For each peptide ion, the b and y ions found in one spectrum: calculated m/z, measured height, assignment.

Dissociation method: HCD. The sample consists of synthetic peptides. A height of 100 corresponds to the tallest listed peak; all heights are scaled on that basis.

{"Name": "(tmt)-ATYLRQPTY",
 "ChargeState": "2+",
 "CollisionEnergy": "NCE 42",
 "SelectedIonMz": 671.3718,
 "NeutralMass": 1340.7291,
 "moz": [182.081, 283.129, 301.207, 380.182, 402.255, 417.755, 481.785, 508.240, 565.318, 580.835, 664.341, 678.402, 777.425, 834.503, 940.489, 962.562, 1041.536],
 "RelativeIntensity": [10, 22, 28, 16, 47, 32, 5, 1, 100, 2, 6, 48, 12, 15, 5, 1, 8],
 "annotation": ["y1", "y2", "b1", "y3", "b2", "b5 2+", "b6 2+", "y4", "b3", "b8 2+", "y5", "b4", "y6", "b5", "y7", "b6", "y8"]}

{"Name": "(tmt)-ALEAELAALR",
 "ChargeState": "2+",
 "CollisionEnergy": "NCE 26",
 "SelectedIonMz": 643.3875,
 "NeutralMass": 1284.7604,
 "moz": [175.119, 301.207, 359.240, 414.291, 614.371, 672.404, 743.441, 856.498, 872.484, 927.535, 985.568, 998.572, 1111.656],
 "RelativeIntensity": [65, 42, 5, 25, 13, 9, 100, 17, 27, 30, 41, 51, 41],
 "annotation": ["y1", "b1", "y3", "b2", "b4", "y6", "y7", "b6", "y8", "b7", "y9", "b8", "b9"]}

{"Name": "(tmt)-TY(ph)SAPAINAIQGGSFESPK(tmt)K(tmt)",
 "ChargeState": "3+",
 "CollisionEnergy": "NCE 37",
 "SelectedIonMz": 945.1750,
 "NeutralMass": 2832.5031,
 "moz": [331.218, 376.276, 415.797, 459.313, 523.834, 574.248, 597.368, 640.884, 661.280, 669.395, 697.906, 732.317, 733.534, 761.935, 818.477, 829.369, 830.586, 853.996, 900.407, 911.017, 917.618, 967.559, 1013.491, 1046.661, 1051.604, 1127.534, 1193.729, 1198.571, 1280.761, 1311.655, 1337.783, 1394.804, 1439.713, 1522.863, 1635.947, 1706.984, 1821.027],
 "RelativeIntensity": [10, 23, 16, 28, 6, 8, 11, 10, 17, 11, 20, 100, 3, 23, 12, 3, 43, 7, 89, 6, 31, 3, 26, 13, 9, 16, 9, 16, 7, 7, 9, 30, 3, 18, 5, 2, 2],
 "annotation": ["b1", "y1", "y3 2+", "y4 2+", "y5 2+", "b2", "y6 2+", "y7 2+", "b3", "y8 2+", "y9 2+", "b4", "y2", "y10 2+", "y11 2+", "b5", "y3", "y12 2+", "b6", "y13 2+", "y4", "y14 2+", "b7", "y5", "y16 2+", "b8", "y6", "b9", "y7", "b10", "y8", "y9", "b11", "y10", "y11", "y12", "y13"]}

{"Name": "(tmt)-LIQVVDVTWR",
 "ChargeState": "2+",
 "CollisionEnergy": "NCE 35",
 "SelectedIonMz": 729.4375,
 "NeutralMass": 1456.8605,
 "moz": [175.119, 343.254, 361.198, 456.338, 462.246, 561.314, 584.397, 676.341, 683.465, 775.410, 782.534, 874.478, 897.561, 996.629, 1002.537, 1097.677, 1115.621, 1283.756],
 "RelativeIntensity": [41, 75, 8, 42, 7, 100, 34, 8, 24, 10, 12, 9, 51, 9, 16, 9, 22, 2],
 "annotation": ["y1", "b1", "y2", "b2", "y3", "y4", "b3", "y5", "b4", "y6", "b5", "y7", "b6", "b7", "y8", "b8", "y9", "b9"]}

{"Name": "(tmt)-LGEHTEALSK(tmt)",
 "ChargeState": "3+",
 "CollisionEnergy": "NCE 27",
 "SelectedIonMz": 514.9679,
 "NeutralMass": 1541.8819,
 "moz": [288.700, 333.692, 376.276, 384.216, 439.263, 448.737, 463.308, 484.256, 507.793, 529.318, 540.798, 576.392, 584.314, 647.429, 666.377, 776.472, 877.519],
 "RelativeIntensity": [1, 21, 15, 34, 3, 58, 62, 100, 2, 9, 24, 28, 6, 25, 9, 10, 3],
 "annotation": ["y3 2+", "b4 2+", "y1", "b5 2+", "y6 2+", "b6 2+", "y2", "b7 2+", "y7 2+", "b3", "b8 2+", "y3", "b9 2+", "y4", "b4", "y5", "y6"]}

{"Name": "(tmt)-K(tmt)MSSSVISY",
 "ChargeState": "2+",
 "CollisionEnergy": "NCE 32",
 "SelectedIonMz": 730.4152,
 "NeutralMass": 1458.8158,
 "moz": [182.081, 269.113, 382.197, 446.770, 490.286, 539.820, 587.428, 596.362, 639.878, 718.469, 805.501, 892.533, 979.565, 1078.633, 1191.717],
 "RelativeIntensity": [5, 11, 1, 6, 56, 100, 3, 66, 32, 1, 1, 3, 12, 17, 5],
 "annotation": ["y1", "y2", "y3", "b4 2+", "b5 2+", "b6 2+", "b1", "b7 2+", "b8 2+", "b2", "b3", "b4", "b5", "b6", "b7"]}

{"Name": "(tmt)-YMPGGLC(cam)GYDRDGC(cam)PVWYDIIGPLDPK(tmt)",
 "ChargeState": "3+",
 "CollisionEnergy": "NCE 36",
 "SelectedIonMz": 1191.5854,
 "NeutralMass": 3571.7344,
 "moz": [376.276, 393.234, 473.328, 524.274, 588.355, 735.370, 798.492, 807.866, 848.454, 855.514, 916.392, 964.918, 968.598, 1008.484, 1014.452, 1081.682, 1107.492, 1115.580, 1228.569, 1246.537, 1303.079, 1343.596, 1359.621, 1388.132, 1550.714],
 "RelativeIntensity": [9, 19, 100, 16, 4, 3, 5, 12, 3, 11, 2, 3, 4, 3, 7, 3, 6, 3, 3, 43, 7, 8, 5, 3, 11],
 "annotation": ["y1", "b1", "y2", "b2", "y3", "b5", "y5", "b12 2+", "b6", "y6", "b14 2+", "b15 2+", "y7", "b7", "b16 2+", "y8", "b17 2+", "y17 2+", "b9", "b19 2+", "b20 2+", "b10", "b21 2+", "b22 2+", "b25 2+"]}

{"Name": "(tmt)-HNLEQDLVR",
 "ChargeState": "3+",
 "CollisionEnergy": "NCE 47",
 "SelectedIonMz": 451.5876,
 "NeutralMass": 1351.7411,
 "moz": [175.119, 184.118, 241.140, 274.187, 297.682, 367.229, 387.271, 481.272, 502.298, 594.356, 630.357, 723.399, 759.400],
 "RelativeIntensity": [52, 26, 32, 12, 2, 100, 30, 51, 9, 4, 8, 1, 4],
 "annotation": ["y1", "b1 2+", "b2 2+", "y2", "b3 2+", "b1", "y3", "b2", "y4", "b3", "y5", "b4", "y6"]}

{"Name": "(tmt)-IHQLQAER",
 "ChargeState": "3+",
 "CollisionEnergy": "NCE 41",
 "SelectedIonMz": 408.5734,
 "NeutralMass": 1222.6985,
 "moz": [175.119, 240.660, 304.162, 304.690, 343.254, 375.199, 480.313, 503.257, 608.372, 616.341, 744.400],
 "RelativeIntensity": [79, 13, 7, 9, 100, 21, 56, 22, 6, 19, 5],
 "annotation": ["y1", "b2 2+", "y2", "b3 2+", "b1", "y3", "b2", "y4", "b3", "y5", "y6"]}

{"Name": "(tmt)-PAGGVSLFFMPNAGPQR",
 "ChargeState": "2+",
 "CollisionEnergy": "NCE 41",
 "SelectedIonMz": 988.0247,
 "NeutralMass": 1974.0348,
 "moz": [175.119, 303.178, 327.223, 398.260, 455.282, 457.252, 512.303, 528.289, 611.371, 642.332, 698.403, 739.385, 811.488, 870.425, 958.556, 1017.493, 1105.624, 1164.562],
 "RelativeIntensity": [68, 7, 7, 55, 41, 34, 71, 27, 52, 8, 100, 43, 79, 16, 57, 13, 19, 8],
 "annotation": ["y1", "y2", "b1", "b2", "b3", "y4", "b4", "y5", "b5", "y6", "b6", "y7", "b7", "y8", "b8", "y9", "b9", "y10"]}

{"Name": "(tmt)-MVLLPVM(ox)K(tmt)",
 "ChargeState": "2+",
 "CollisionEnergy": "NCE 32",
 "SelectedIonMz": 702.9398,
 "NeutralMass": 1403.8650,
 "moz": [360.220, 361.211, 376.276, 460.279, 523.311, 573.363, 622.380, 686.447, 719.432, 832.516, 945.600, 1029.604, 1044.669],
 "RelativeIntensity": [4, 34, 14, 39, 4, 62, 3, 100, 68, 12, 13, 3, 9],
 "annotation": ["y4 2+", "b1", "y1", "b2", "y2", "b3", "y3", "b4", "y4", "y5", "y6", "b7", "y7"]}

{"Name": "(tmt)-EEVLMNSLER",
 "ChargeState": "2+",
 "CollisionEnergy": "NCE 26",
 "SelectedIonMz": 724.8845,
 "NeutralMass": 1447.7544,
 "moz": [175.119, 359.213, 488.255, 504.278, 587.324, 618.321, 700.408, 749.361, 831.448, 862.445, 945.491, 961.514, 1032.523, 1090.556, 1145.607, 1274.650],
 "RelativeIntensity": [100, 47, 46, 9, 37, 9, 52, 21, 37, 33, 18, 46, 27, 50, 23, 62],
 "annotation": ["y1", "b1", "b2", "y4", "b3", "y5", "b4", "y6", "b5", "y7", "b6", "y8", "b7", "y9", "b8", "b9"]}